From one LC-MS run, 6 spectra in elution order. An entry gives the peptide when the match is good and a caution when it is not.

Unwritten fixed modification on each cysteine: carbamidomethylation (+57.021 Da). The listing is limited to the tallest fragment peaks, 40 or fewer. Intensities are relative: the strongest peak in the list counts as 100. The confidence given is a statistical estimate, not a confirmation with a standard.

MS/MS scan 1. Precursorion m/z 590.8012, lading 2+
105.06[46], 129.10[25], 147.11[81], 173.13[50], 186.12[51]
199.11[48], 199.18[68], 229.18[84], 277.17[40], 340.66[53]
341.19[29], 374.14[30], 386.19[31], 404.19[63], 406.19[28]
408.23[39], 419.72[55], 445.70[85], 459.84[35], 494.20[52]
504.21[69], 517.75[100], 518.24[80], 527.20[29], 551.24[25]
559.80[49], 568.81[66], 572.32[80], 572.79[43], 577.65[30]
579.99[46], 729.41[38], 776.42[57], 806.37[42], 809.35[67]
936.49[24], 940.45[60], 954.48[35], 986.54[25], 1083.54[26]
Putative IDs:
* PEINTNHLDK - 90%
Modifications: none | Explained intensity: 15% | Observed mass: 1179.588 Da
Annotation: 129.10 -> y(1)-H2O+, 199.11 -> a(2)+, 517.75 -> b(9)++, 806.37 -> b(7)+, 936.49 -> y(8)-H2O+, 954.48 -> y(8)+, 1083.54 -> y(9)+

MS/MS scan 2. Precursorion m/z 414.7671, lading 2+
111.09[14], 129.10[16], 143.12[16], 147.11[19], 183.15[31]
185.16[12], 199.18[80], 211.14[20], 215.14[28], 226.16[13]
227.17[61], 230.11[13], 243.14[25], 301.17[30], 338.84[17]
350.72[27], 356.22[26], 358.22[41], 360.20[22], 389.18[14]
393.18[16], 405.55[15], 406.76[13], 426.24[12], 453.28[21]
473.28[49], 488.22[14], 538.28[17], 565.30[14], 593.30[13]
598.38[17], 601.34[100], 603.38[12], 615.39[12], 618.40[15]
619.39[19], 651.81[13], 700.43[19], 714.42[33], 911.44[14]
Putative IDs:
* KGGPLTKK - 60%
* none of these - 40%
Observed mass: 827.520 Da
Annotation: 129.10 -> y(1)-H2O+, 147.11 -> y(1)+, 243.14 -> b(3)+, 350.72 -> y(7)++, 453.28 -> b(5)+, 700.43 -> y(7)+

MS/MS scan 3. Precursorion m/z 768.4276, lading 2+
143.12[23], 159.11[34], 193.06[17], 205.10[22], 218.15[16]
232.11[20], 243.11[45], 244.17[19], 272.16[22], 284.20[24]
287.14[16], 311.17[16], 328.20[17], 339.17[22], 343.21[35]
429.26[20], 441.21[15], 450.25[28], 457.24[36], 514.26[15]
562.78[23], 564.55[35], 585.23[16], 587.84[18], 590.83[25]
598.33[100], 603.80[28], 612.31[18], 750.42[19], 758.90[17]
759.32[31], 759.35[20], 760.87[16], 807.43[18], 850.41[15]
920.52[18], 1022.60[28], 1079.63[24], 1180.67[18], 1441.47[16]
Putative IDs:
* GQGLTGPTLLPGTPAR - 90%
Modifications: none | Explained intensity: 42% | Observed mass: 1534.841 Da
Annotation: 243.11 -> b(3)+, 272.16 -> int. GLT, 339.17 -> b(4)-NH3+, 343.21 -> y(3)+, 457.24 -> b(5)+, 514.26 -> b(6)+, 590.83 -> y(12)++, 598.33 -> y(6)+, 807.43 -> b(9)-H2O+, 920.52 -> b(10)-H2O+, 1022.60 -> y(10)+, 1079.63 -> y(11)+, 1180.67 -> y(12)+

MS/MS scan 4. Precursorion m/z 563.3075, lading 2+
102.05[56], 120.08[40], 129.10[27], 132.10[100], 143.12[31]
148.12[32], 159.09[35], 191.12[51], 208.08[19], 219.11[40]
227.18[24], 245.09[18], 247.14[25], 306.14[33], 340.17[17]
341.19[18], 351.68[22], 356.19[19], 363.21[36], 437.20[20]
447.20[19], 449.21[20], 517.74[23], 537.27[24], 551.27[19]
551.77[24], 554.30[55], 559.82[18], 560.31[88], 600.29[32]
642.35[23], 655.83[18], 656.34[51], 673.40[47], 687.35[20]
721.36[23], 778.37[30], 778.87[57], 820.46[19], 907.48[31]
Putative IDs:
* IIKDHYHSL - 95%
Modifications: none | Explained intensity: 18% | Observed mass: 1124.600 Da
Annotation: 132.10 -> y(1)+, 227.18 -> b(2)+, 356.19 -> y(3)+, 554.30 -> prec-H2O++, 907.48 -> b(7)+

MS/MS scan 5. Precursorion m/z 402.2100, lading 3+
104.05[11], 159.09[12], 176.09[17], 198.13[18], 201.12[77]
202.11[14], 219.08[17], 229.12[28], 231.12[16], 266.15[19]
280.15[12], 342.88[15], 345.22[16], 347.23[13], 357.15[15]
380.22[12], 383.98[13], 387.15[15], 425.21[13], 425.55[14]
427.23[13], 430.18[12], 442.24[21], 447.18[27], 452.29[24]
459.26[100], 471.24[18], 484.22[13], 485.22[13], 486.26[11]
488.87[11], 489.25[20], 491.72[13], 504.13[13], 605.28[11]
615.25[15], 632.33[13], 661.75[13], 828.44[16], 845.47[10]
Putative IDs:
* DLMSWINGIR - 99%
Modifications: none | Explained intensity: 44% | Observed mass: 1203.608 Da
Annotation: 104.05 -> immonium M, 159.09 -> immonium W, 201.12 -> a(2)+, 229.12 -> b(2)+, 345.22 -> y(3)+, 442.24 -> y(4)-NH3+, 447.18 -> b(4)+, 459.26 -> y(4)+, 615.25 -> b(5)-H2O+, 828.44 -> y(7)-NH3+, 845.47 -> y(7)+

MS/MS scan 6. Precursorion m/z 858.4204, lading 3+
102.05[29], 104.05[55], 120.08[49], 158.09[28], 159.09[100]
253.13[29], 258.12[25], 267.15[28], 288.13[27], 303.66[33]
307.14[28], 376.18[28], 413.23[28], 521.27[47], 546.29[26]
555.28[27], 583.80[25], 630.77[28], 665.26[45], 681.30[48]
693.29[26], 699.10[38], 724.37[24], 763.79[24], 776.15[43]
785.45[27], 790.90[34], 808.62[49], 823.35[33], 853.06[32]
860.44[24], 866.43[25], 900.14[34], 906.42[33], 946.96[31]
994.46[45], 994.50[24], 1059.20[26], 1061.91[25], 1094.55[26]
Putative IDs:
* FVELGLSNYAAWEVAEICTLCK - 90%
Modifications: only the fixed ones | Explained intensity: 33% | Observed mass: 2572.239 Da
Annotation: 102.05 -> immonium E, 120.08 -> immonium F, 159.09 -> immonium W, 307.14 -> y(2)+, 376.18 -> b(3)+, 521.27 -> y(4)+, 546.29 -> b(5)+, 681.30 -> y(5)+, 860.44 -> b(8)+, 994.46 -> y(8)+, 1094.55 -> b(10)+

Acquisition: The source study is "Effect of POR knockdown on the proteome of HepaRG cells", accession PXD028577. The sample originates from Homo sapiens. Proteomic effects of CRISPR/Cas9-mediated POR knockdown in the human hepatic cell line HepaRG were studied. Two independent POR knockdown lines were compared with a vector control line using label-free LC-MS/MS, with three biological replicates each. Experimental condition: strain: HepaRG; material: differentiated HepaRG cells. Protease used: trypsin. Which instrument? 6550 iFunnel Q-TOF LC/MS.